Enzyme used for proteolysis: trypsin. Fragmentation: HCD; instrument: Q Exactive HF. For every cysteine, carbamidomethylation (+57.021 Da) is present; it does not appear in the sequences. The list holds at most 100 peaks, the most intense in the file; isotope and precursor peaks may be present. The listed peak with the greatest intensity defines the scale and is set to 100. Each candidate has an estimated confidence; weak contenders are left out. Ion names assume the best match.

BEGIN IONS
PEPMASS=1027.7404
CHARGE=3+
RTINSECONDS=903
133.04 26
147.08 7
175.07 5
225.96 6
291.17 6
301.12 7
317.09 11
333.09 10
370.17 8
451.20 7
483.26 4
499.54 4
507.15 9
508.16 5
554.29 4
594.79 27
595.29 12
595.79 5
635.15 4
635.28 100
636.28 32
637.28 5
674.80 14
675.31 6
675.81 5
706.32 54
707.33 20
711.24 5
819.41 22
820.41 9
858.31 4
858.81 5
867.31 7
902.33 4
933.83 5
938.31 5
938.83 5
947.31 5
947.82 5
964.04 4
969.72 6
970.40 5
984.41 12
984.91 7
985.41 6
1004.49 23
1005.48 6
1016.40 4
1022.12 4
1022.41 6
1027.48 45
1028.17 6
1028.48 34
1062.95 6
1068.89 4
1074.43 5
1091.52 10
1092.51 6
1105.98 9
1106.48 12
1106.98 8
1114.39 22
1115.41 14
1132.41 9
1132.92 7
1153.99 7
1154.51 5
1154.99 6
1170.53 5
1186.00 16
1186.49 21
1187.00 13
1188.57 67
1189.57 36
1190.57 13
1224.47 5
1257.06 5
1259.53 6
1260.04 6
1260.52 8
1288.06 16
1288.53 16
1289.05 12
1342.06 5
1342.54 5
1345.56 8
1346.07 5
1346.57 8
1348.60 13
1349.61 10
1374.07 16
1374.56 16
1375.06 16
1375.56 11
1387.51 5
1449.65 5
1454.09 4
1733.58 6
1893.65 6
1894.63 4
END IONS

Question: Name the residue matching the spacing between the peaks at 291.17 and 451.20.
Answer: Observed difference: 160.03. Matching residue: cysteine (C) with carbamidomethylation. Residue mass: 160.03.

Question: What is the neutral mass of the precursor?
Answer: Evaluating 3 × (m/z − 1.00728) gives 3080.199 Da.

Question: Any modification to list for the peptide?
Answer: Yes, it is modified: oxidation on M13.

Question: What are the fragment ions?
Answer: 291.17 [y3], 451.20 [y4], 635.28 [y6], 706.32 [y7], 819.41 [y8], 1004.49 [y10], 1091.52 [y11], 1188.57 [y12], 594.79 [y12++], 1348.60 [y13], 674.80 [y13++], 1449.65 [y14], 984.41 [y18++], 1105.98 [y20++], 1186.00 [y21++], 1259.53 [y22++], 1345.56 [y24++], 1374.07 [y25++], 1454.09 [y26++], 969.72 [y26+++], 175.07 [b2], 507.15 [b5], 711.24 [b7], 1114.39 [b10], 867.31 [b15++], 1893.65 [b16], 947.31 [b16++], 1153.99 [y21-CH4SO++], 1342.06 [y25-CH4SO++], 317.09 [b3-H2O], 858.31 [b15-H2O++], 858.81 [b15-NH3++], 938.31 [b16-H2O++], 938.83 [b16-NH3++], 1387.51 [b25-NH3++], 147.08 [a2], 333.09 [internal CGD], 370.17 [internal PSGQ], 554.29 [internal PSGQIA], 133.04 [Imm-C(cam)], 508.16 [b5 M+1], 595.29 [y12++ M+1], 595.79 [y12++ M+2], 636.28 [y6 M+1], 707.33 [y7 M+1], 820.41 [y8 M+1], 984.91 [y18++ M+1], 985.41 [y18++ M+2], 1005.48 [y10 M+1], 1106.48 [y20++ M+1], 1106.98 [y20++ M+2], 1189.57 [y12 M+1], 1190.57 [y12 M+2], 1260.04 [y22++ M+1], 1346.07 [y24++ M+1], 1346.57 [y24++ M+2], 1349.61 [y13 M+1], 1374.56 [y25++ M+1], 1375.06 [y25++ M+2], 1375.56 [y25++ M+3]

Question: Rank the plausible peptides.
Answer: SSCGDGFCSRPNM(ox)CTCPSGQIAPSCGSK
Probability correct: 99%
Not ruled out: none